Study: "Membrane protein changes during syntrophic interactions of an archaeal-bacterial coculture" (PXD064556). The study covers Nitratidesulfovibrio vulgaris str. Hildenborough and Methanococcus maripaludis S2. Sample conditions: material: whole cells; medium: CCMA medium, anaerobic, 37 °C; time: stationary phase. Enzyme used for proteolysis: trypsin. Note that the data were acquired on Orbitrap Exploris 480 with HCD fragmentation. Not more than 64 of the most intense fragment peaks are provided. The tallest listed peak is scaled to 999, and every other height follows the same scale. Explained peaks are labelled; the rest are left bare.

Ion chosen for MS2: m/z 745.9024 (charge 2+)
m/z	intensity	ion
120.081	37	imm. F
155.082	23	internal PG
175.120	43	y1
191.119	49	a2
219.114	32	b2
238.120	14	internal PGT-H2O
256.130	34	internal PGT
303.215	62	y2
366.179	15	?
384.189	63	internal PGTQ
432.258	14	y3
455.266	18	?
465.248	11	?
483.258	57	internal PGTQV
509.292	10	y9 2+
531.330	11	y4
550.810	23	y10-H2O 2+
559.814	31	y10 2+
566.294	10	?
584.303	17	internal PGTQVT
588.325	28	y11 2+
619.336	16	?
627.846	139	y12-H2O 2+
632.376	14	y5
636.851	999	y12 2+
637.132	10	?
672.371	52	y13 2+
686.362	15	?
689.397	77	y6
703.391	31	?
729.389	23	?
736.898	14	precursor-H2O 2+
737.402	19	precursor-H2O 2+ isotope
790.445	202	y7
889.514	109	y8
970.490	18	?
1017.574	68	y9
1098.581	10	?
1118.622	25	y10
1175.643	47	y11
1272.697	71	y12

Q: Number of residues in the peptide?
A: 14 residues.

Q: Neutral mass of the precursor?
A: 1489.790 Da, from (m/z − 1.00728) × 2.

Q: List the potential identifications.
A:
* FAPGTQVTGTVEKR, probability 99%

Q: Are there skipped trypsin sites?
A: 1: after K13.